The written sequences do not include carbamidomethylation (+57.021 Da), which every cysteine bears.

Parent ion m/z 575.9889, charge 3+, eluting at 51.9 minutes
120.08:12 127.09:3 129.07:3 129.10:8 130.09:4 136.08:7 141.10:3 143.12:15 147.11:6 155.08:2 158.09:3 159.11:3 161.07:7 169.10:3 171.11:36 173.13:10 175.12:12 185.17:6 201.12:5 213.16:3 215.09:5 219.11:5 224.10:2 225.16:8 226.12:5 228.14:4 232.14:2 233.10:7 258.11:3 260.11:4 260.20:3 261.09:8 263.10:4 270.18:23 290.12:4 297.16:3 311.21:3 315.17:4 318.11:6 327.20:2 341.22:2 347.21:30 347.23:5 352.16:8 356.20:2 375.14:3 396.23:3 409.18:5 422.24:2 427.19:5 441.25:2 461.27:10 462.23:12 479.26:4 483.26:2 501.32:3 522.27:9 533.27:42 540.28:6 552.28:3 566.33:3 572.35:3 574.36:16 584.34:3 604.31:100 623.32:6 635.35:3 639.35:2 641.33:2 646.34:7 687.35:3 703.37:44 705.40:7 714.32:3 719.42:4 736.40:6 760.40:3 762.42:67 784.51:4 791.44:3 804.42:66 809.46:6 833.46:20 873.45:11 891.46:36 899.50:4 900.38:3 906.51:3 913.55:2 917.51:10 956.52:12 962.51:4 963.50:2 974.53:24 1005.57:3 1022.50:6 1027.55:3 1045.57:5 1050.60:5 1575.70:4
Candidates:
1. VAVIGSGPAGLTVAADTAR, 99%
Chemical formula: C74H128N22O25
Calculated mass: 1724.9421 Da
Explained intensity: 55%
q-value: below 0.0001
Measured neutral mass: 1724.945 Da
Residues whose order the peaks leave open: V1-A2, I4-G7, T17-A18
Assignments: 604.31 y6+ | 804.42 y8+ | 703.37 y7+ | 533.27 y5+ | 171.11 b2+ | 347.21 y3+ | 974.53 y10+ | 270.18 b3+ | 143.12 a2+ | 462.23 y4+ | 956.52 y10-H2O+ | 175.12 y1+ | 917.51 y9+ | 173.13 internal TV-CO | 185.17 internal VI-CO | 809.46 b10+ | 1045.57 y11+ | 226.12 internal GPA | 201.12 internal TV | 899.50 y9-H2O+ | 315.17 internal IGSG | 258.11 internal AAD | 1027.55 y11-H2O+ | 584.34 b7+ | 791.44 b10-H2O+ | 129.07 internal AG | 158.09 y1-NH3+ | 169.10 internal PA | 213.16 internal VI | 566.33 b7-H2O+ | 127.09 internal GP-CO | 1005.57 b12-H2O+ | 141.10 internal PA-CO | 341.22 internal AVIG | 155.08 internal GP

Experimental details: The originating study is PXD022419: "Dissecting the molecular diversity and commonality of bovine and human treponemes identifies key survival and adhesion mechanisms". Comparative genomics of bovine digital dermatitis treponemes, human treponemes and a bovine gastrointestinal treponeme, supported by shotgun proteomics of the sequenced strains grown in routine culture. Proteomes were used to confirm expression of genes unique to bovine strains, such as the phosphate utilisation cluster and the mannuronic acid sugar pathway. Sample conditions: organism: Treponema phagedenis; material: cell pellet. Proteins were cut into peptides with trypsin. Note that the instrument was Q Exactive.